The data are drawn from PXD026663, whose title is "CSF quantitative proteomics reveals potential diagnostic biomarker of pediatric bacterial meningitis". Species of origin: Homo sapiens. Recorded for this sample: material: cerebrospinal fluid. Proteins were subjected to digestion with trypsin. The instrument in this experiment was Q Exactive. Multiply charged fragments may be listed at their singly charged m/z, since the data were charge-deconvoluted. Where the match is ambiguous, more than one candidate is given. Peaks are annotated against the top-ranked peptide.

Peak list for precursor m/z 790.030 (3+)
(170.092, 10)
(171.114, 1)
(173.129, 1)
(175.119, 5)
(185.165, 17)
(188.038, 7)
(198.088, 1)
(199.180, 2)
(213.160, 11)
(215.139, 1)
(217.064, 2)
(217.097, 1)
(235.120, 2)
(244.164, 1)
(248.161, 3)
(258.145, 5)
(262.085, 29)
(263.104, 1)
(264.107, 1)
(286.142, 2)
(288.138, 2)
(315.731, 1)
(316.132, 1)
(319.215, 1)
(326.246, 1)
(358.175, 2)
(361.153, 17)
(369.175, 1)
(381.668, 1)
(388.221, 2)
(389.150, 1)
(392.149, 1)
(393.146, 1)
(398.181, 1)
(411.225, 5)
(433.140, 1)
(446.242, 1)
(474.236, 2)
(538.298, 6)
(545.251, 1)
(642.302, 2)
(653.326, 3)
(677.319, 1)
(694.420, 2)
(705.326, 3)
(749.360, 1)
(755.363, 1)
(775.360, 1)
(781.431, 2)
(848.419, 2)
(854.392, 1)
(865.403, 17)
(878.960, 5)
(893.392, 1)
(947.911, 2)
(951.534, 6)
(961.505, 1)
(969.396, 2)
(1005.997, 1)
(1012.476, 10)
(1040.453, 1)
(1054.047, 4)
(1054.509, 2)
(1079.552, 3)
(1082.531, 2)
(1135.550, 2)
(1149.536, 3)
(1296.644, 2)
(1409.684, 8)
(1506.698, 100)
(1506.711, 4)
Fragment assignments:
  175.119 y1 +R
  538.298 y4 +LSY
  653.326 y5 +D
  865.403 y7 +PD
  1012.476 y8 +F
  1149.536 y9 +H
  705.326 y11^2+ +PY
  1506.698 y12 +P
  262.085 b2 +[Carbamidomethyl]-GM[Oxidation]
  361.153 b3 +V
  474.236 b4 +L
  198.088 b2-CH4SO
  446.242 a4
  185.165 VL-CO internal
  213.160 VL internal
  326.246 VLL internal
  358.175 PPY internal
  389.150 LC[Carbamidomethyl]D internal
  398.181 PYH internal
  545.251 PYHF internal
  642.302 PPYHF internal
First choice: [Carbamidomethyl]-GM[Oxidation]VLLC[Carbamidomethyl]DPPYHFPDDLSYR
Confidence: 75%